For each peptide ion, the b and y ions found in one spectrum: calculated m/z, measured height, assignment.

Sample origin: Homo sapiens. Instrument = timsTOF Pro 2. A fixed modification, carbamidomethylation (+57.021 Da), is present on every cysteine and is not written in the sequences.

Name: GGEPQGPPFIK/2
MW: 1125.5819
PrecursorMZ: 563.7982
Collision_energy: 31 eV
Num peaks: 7
407.265 35 y3
504.318 18 y4
601.371 82 y5
623.278 33 b7
658.392 100 y6
786.451 73 y7
883.504 71 y8

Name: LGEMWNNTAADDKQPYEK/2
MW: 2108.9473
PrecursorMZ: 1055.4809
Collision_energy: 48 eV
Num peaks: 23
276.155 66 y2
300.155 63 b3
431.196 47 b4
439.219 41 y3
536.271 100 y4
617.275 77 b5
664.330 45 y5
731.318 27 b6
792.425 44 y6
845.361 18 b7
907.452 52 y7
1017.446 24 b9
1022.479 76 y8
1088.483 10 b10
1093.516 42 y9
1164.553 48 y10
1203.510 42 b11
1265.601 56 y11
1318.537 47 b12
1379.644 29 y12
1446.632 19 b13
1493.687 23 y13
1679.766 31 y14

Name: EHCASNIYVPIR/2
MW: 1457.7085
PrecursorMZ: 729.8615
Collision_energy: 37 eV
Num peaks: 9
385.256 42 y3
427.139 43 b3
647.388 100 y5
812.336 66 b7
874.515 32 y7
975.399 13 b8
1032.584 50 y9
1192.614 27 y10
1284.604 51 b11

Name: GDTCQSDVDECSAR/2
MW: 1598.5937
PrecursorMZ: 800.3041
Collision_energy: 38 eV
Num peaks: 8
434.134 46 b4
622.261 100 y5
737.288 87 y6
764.252 71 b7
836.357 59 y7
951.384 57 y8
1038.416 83 y9
1166.474 76 y10

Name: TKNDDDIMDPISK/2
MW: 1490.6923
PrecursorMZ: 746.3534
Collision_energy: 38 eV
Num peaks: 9
344.193 100 b3
444.282 44 y4
559.309 95 y5
690.349 61 y6
918.460 38 y8
933.398 30 b8
1048.425 87 b9
1148.514 32 y10
1262.557 29 y11

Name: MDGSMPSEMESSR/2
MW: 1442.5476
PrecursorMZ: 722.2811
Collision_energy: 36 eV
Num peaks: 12
247.075 18 b2
304.096 36 b3
349.183 15 y3
391.128 51 b4
478.226 39 y4
609.266 25 y5
738.309 18 y6
825.341 25 y7
835.296 27 b8
922.393 100 y8
1053.434 22 y9
1197.487 25 y11

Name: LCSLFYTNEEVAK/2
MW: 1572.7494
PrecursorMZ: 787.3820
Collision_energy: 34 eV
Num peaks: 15
274.122 59 b2
317.218 44 y3
361.154 72 b3
474.238 44 b4
575.304 83 y5
621.307 41 b5
689.346 33 y6
784.370 41 b6
790.394 49 y7
885.417 21 b7
953.457 100 y8
1100.526 31 y9
1128.503 55 b9
1213.610 27 y10
1300.642 59 y11

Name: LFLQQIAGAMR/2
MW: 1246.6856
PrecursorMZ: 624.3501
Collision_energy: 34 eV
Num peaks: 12
261.160 35 b2
374.244 28 b3
377.197 13 y3
434.218 38 y4
502.302 49 b4
505.255 100 y5
618.339 28 y6
746.398 29 y7
814.482 19 b7
874.456 47 y8
987.540 24 y9
1134.609 11 y10

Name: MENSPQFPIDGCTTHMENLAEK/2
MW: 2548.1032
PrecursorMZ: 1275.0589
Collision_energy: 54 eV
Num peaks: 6
574.320 100 y5
687.277 68 b6
834.345 37 b7
1044.482 51 b9
1072.509 28 y9
1390.609 39 y12

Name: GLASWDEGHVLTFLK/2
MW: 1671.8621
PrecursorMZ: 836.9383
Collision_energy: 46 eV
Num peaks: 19
242.150 60 b3
329.182 41 b4
407.265 79 y3
508.313 90 y4
515.261 62 b5
621.397 100 y5
630.288 42 b6
720.465 37 y6
816.352 30 b8
857.524 40 y7
914.546 54 y8
953.411 25 b9
1043.588 60 y9
1052.480 21 b10
1158.615 43 y10
1165.564 35 b11
1344.695 19 y11
1431.727 27 y12
1502.764 31 y13

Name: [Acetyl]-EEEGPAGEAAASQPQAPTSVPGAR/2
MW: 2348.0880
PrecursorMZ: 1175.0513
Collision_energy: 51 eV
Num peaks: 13
400.230 92 y4
586.331 63 y6
784.431 81 y8
841.321 46 b8
855.468 47 y9
983.527 40 y10
1080.580 100 y11
1208.638 80 y12
1295.670 85 y13
1366.707 79 y14
1437.745 45 y15
1508.782 68 y16
1694.846 33 y18

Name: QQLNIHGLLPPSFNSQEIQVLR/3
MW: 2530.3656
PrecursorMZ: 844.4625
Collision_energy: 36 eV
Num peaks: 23
288.203 45 y2
387.271 32 y3
443.261 17 y7²⁺
452.754 63 b8²⁺
486.777 42 y8²⁺
509.296 47 b9²⁺
515.330 36 y4
628.414 51 y5
734.394 26 b6
757.457 32 y6
757.902 100 y13²⁺
780.420 41 b14²⁺
791.416 22 b7
823.936 56 b15²⁺
885.515 19 y7
904.500 21 b8
968.026 49 y17²⁺
972.547 55 y8
1017.584 62 b9
1073.058 48 b19²⁺
1086.590 38 y9
1417.743 7 y12
1514.796 31 y13